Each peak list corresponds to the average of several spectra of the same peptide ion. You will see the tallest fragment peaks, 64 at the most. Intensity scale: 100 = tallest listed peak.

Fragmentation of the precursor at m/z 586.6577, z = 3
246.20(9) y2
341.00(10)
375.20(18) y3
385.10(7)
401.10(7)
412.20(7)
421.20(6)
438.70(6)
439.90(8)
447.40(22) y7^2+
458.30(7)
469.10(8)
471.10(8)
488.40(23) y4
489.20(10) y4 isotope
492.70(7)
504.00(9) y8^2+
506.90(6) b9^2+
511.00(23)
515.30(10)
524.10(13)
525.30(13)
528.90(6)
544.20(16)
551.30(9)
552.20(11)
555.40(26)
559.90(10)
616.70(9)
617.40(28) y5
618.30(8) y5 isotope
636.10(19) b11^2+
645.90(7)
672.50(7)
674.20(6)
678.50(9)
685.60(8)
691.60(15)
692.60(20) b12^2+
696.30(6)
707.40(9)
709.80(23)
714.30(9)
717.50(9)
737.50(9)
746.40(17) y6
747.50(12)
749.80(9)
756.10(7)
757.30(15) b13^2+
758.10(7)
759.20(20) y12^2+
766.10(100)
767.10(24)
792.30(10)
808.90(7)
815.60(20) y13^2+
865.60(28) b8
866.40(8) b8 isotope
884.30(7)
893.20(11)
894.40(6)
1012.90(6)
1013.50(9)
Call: GALVKPWIFEEIEAR
Conf.: 99%
Mods: none; Chemical formula: C83H128N20O22; Theoretical neutral mass: 1756.9512 Da; Explained intensity: 33%; From protein: tRNA-dihydrouridine(47) synthase [NAD(P)(+)] (dus3, Q9UTH9); Position in protein: 485-499; Order not shown by the fragments: G1-A2, V4-W7, A14-R15

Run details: Organism(s): Schizosaccharomyces pombe. Which fragmentation method? CID. Low-resolution MS/MS; allow 0.5 m/z on fragment masses.